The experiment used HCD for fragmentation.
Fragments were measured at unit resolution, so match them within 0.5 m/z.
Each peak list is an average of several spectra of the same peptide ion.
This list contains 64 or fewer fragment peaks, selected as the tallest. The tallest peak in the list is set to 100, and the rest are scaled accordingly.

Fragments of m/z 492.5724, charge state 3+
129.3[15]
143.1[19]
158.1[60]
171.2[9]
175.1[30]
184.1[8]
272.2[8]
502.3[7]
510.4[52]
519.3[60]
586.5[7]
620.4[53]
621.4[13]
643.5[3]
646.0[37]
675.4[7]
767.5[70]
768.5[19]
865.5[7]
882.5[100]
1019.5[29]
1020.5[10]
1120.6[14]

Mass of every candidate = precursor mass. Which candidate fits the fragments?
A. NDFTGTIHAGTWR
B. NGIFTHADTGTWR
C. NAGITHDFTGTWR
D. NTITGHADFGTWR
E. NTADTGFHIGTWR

Candidate C, NAGITHDFTGTWR. Matched b and y ions by option: 2 for A, 3 for B, 9 for C, 2 for D and 2 for E.

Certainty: near certain, 99%
Fragment matches:
a2	158.1
y1	175.1
y4-NH3	502.3
y8²⁺	510.4
y4	519.3
y5	620.4
y5 13C	621.4
y11²⁺	646.0
y6	767.5
y6 13C	768.5
y7-NH3	865.5
y7	882.5
y8	1019.5
y8 13C	1020.5
y9	1120.6